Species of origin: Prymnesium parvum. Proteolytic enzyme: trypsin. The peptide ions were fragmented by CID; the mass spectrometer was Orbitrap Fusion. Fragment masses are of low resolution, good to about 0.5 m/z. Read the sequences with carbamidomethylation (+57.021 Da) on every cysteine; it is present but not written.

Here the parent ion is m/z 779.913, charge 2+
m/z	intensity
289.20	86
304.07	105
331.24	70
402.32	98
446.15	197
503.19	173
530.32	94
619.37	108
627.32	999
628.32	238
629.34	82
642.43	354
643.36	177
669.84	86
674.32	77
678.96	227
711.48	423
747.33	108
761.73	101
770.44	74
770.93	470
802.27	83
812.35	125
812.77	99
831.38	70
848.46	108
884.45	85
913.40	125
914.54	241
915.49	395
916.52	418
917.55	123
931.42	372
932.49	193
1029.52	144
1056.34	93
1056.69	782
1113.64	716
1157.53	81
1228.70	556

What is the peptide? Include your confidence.
MAQDGPFTPIVLAAK
How sure: 99%

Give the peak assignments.
289.20 y3
331.24 b3
402.32 y4
446.15 b4
503.19 b5
669.84 y13-H2O++
678.96 y13++
711.48 y7
747.33 b7
770.93 p-H2O++
831.38 b8-NH3
848.46 b8
1056.69 y10
1113.64 y11
1157.53 b11
1228.70 y12